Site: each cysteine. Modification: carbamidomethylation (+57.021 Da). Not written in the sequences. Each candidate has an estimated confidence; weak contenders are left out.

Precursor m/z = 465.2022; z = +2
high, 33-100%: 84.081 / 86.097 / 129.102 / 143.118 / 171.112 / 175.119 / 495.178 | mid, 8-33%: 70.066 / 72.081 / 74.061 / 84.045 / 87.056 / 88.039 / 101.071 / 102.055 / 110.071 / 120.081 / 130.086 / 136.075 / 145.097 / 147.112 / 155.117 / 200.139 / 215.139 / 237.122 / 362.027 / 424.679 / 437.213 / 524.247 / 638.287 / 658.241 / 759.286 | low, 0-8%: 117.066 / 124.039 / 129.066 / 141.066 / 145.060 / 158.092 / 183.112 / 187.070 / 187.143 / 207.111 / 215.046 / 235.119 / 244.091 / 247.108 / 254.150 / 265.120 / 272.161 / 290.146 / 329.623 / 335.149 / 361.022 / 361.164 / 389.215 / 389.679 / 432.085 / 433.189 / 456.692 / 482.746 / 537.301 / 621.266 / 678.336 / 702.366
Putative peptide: GLTYCCR
Est. probability: 0.99
Close rivals: nothing close
Modifications: only the fixed ones; Mass error: +0.4 ppm; Matched intensity: 50%; Neutral mass: 928.390 Da; Order not shown by the fragments: G1-L2
Peak assignments: 86.097 immonium L/I, 143.118 a(2)+, 495.178 y(3)+, 175.119 y(1)+, 171.112 b(2)+, 658.241 y(4)+, 136.075 immonium Y, 759.286 y(5)+, 237.122 internal-TY-CO, 74.061 immonium T, 215.139 internal-LT, 272.161 b(3)+, 335.149 y(2)+, 254.150 b(3)-H2O+, 187.143 internal-LT-CO, 265.120 internal-TY, 158.092 y(1)-NH3+, 329.623 y(4)++, 247.108 internal-TY-H2O, 456.692 precursor-NH3++

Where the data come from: Derived from Nasonia vitripennis. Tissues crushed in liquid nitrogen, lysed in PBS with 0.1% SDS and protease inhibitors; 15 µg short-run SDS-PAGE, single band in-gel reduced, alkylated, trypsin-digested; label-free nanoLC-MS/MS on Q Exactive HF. Peptides were generated by digestion with trypsin. The peptides were measured on Q Exactive HF.